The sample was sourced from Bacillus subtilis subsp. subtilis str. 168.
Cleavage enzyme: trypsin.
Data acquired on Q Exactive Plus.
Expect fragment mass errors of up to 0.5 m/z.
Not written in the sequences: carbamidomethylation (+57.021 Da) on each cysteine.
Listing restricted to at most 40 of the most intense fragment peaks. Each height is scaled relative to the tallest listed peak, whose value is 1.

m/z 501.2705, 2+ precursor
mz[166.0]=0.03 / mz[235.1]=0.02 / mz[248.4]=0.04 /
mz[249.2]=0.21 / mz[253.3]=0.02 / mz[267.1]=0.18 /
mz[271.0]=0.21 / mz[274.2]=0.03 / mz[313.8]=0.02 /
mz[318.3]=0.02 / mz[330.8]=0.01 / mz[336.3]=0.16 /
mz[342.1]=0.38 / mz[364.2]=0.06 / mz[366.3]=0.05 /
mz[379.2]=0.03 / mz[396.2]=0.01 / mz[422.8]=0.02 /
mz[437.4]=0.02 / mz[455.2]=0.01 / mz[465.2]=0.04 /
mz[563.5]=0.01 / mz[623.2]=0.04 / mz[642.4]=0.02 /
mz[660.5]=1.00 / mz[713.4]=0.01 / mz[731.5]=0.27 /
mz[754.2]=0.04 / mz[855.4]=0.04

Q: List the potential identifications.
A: (+27.99)-EIAPALMTK - strong

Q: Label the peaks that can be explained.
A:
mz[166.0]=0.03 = ? / mz[235.1]=0.02 = ? / mz[248.4]=0.04 = y2 /
mz[249.2]=0.21 = ? / mz[253.3]=0.02 = ? / mz[267.1]=0.18 = ? /
mz[271.0]=0.21 = b2 / mz[274.2]=0.03 = ? / mz[313.8]=0.02 = ? /
mz[318.3]=0.02 = ? / mz[330.8]=0.01 = ? / mz[336.3]=0.16 = ? /
mz[342.1]=0.38 = b3 / mz[364.2]=0.06 = ? / mz[366.3]=0.05 = y7++ /
mz[379.2]=0.03 = y3 / mz[396.2]=0.01 = ? / mz[422.8]=0.02 = ? /
mz[437.4]=0.02 = ? / mz[455.2]=0.01 = ? / mz[465.2]=0.04 = ? /
mz[563.5]=0.01 = ? / mz[623.2]=0.04 = b6 / mz[642.4]=0.02 = y6-H2O /
mz[660.5]=1.00 = y6 / mz[713.4]=0.01 = y7-H2O / mz[731.5]=0.27 = y7 /
mz[754.2]=0.04 = b7 / mz[855.4]=0.04 = b8

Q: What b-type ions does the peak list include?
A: b2, b3, b6, b7 and b8.

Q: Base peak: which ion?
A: The peak at m/z 660.5 is y6: the last 6 residues (PALMTK), charge 1+.

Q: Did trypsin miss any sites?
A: None present.